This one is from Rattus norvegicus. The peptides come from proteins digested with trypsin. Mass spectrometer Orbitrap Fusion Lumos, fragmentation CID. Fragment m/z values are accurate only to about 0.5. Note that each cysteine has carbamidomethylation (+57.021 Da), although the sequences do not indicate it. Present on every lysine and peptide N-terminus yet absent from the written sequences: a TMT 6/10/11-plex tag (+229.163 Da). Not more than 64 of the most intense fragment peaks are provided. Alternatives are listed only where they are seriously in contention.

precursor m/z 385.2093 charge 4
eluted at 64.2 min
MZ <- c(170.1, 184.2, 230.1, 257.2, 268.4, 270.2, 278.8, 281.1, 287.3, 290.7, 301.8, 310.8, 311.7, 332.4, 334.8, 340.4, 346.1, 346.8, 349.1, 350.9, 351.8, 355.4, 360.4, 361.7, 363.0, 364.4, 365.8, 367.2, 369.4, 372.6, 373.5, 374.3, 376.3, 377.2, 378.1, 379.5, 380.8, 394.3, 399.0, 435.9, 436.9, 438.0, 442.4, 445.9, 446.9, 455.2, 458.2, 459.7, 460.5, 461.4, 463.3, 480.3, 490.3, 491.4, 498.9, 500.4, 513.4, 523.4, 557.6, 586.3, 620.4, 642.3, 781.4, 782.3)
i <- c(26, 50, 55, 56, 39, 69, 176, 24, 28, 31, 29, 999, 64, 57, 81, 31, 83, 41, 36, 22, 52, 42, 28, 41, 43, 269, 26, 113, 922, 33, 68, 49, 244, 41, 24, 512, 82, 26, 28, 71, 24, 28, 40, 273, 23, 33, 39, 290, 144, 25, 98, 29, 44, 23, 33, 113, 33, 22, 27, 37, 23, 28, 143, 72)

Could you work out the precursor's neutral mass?
1536.808 Da [(m/z − 1.00728) × 4].

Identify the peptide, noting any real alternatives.
HGDELHPM(+15.99)K
Chance of being right: 0.99
Next best: -

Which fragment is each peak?
y3²⁺	310.8
y4²⁺	379.5
b6²⁺	459.7
y1	376.3
b5	781.4
b1	367.2
y6²⁺	500.4
p-H2O⁴⁺	380.8
b4²⁺	334.8
b5 isotope	782.3
y1 isotope	377.2
y3	620.4
y2	523.4

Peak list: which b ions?
b1, b4, b5 and b6.

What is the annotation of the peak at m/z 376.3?
m/z 376.3 represents y1, namely the last residue (K), charge 1+.